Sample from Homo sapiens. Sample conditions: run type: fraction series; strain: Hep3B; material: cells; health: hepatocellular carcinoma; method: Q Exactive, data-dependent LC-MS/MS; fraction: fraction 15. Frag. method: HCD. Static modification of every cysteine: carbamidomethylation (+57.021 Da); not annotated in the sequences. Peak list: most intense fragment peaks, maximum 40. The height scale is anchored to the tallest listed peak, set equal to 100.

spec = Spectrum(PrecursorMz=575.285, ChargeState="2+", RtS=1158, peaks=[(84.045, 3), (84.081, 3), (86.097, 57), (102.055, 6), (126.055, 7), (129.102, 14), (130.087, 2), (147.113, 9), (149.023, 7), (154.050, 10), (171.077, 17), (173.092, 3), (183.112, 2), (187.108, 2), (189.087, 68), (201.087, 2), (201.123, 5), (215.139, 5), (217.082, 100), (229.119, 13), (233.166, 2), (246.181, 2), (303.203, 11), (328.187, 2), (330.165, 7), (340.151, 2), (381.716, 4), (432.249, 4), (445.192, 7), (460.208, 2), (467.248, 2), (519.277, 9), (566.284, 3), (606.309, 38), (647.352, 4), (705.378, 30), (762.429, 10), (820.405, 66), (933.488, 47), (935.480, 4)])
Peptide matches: {"SEIDVSSEGVK": "99%"}
Modified residues: none | Chemical formula: C47H80N12O21 | Protein: EF-hand domain-containing protein D2 (EFHD2, Q96C19) | Protein positions: 178-188 | Measured neutral mass: 1148.555 Da
Peak labels: {"147.113": "y1", "246.181": "y2", "303.203": "y3", "432.249": "y4", "519.277": "y5", "606.309": "y6", "705.378": "y7", "820.405": "y8", "933.488": "y9", "467.248": "y9++", "217.082": "b2", "330.165": "b3", "445.192": "b4", "129.102": "y1-H2O", "130.087": "y1-NH3", "189.087": "a2", "566.284": "prec-H2O++", "187.108": "internal VS", "201.123": "internal ID-CO", "229.119": "internal ID", "328.187": "internal IDV", "84.045": "E-H2O immonium", "84.081": "K-NH3 immonium", "86.097": "L/I immonium", "102.055": "E immonium"}